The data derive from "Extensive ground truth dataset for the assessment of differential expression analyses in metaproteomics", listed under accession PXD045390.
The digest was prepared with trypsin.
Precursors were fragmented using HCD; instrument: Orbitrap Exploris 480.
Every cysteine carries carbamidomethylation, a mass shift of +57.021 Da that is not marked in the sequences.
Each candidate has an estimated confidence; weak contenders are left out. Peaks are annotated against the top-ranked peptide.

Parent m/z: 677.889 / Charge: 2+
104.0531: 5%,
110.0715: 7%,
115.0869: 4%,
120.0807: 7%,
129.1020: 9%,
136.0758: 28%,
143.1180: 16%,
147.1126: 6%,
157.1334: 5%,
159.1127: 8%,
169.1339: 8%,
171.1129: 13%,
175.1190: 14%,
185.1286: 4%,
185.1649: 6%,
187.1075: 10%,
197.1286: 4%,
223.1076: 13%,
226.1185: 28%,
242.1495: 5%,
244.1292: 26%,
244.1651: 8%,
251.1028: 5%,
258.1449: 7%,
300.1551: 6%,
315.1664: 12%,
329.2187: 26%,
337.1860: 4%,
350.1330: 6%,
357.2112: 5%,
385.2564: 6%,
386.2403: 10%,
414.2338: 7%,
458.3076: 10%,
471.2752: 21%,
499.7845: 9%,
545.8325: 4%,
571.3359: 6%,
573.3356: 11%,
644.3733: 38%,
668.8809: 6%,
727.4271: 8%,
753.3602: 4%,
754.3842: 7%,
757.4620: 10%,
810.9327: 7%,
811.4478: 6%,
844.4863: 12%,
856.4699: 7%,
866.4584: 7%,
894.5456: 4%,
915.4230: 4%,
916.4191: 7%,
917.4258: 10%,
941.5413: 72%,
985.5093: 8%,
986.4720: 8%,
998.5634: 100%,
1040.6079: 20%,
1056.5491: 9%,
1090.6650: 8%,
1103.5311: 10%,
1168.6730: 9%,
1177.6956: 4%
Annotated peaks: 175.1190 -> y1; 458.3076 -> y4; 573.3356 -> y5; 644.3733 -> y6; 757.4620 -> y7; 844.4863 -> y8; 941.5413 -> y9; 471.2752 -> y9²⁺; 998.5634 -> y10; 499.7845 -> y10²⁺; 1168.6730 -> y12; 187.1075 -> b2; 244.1292 -> b3; 357.2112 -> b4; 414.2338 -> b5; 226.1185 -> b3-H2O; 159.1127 -> a2; 329.2187 -> a4; 386.2403 -> a5; 668.8809 -> prec-H2O²⁺; 143.1180 -> int GL-CO; 157.1334 -> int IA-CO; 171.1129 -> int GL; 185.1286 -> int IA; 258.1449 -> int SGL; 315.1664 -> int SGLG
Match: VSGLGPSIADAIVR
Chance of being right: 0.50
Alternative assignments: VSGLGPSLADAIVR (0.50)
Neutral mass: 1353.763 Da
Likely interfering peptide: ADIAEEGVWPIR [z=2] - 300.1551 -> b3; 385.2564 -> y3; 571.3359 -> y4; 727.4271 -> y6; 856.4699 -> y7; 985.5093 -> y8; 1056.5491 -> y9